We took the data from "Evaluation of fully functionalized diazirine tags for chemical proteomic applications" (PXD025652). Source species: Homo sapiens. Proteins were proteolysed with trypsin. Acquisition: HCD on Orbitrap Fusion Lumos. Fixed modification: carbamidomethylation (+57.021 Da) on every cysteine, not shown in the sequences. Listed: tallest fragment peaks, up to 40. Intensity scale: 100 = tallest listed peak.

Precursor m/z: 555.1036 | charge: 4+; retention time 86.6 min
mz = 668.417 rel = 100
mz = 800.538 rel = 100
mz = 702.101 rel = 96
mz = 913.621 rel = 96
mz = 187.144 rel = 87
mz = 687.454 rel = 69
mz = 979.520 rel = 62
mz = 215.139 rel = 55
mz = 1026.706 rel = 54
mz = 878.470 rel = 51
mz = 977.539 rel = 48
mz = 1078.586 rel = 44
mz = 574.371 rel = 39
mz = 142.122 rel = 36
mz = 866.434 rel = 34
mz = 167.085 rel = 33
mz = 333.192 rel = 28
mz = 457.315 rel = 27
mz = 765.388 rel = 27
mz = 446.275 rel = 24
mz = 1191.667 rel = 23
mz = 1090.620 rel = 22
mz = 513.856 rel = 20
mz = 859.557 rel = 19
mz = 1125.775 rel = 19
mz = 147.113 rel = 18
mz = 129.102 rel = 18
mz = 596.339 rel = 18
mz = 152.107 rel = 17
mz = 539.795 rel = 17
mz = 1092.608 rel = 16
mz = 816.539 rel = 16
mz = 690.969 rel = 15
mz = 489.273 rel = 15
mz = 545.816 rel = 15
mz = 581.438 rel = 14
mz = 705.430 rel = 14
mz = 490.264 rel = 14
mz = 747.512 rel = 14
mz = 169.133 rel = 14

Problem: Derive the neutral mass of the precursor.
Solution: The neutral mass is 2216.385 Da, from (m/z − 1.00728) × 4.

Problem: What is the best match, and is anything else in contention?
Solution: LTGDLSHLAAIVILLLKIWK (0.90)

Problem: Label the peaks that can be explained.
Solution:
y1: 147.11
y2: 333.19
y3: 446.28
y4: 574.37
y5: 687.45
y6: 800.54
y7: 913.62
y7²⁺: 457.32
y8: 1026.71
y8²⁺: 513.86
y9: 1125.78
y12²⁺: 690.97
y13²⁺: 747.51
y15²⁺: 859.56
y18³⁺: 668.42
y19³⁺: 702.10
b2: 215.14
b10: 979.52
b10²⁺: 490.26
b11: 1092.61
b12: 1191.67
b12²⁺: 596.34
y1-H2O: 129.10
a2: 187.14

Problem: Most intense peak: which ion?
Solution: What appears at m/z 668.417 is y18³⁺, namely the last 18 residues (GDLSHLAAIVILLLKIWK), charge 3+.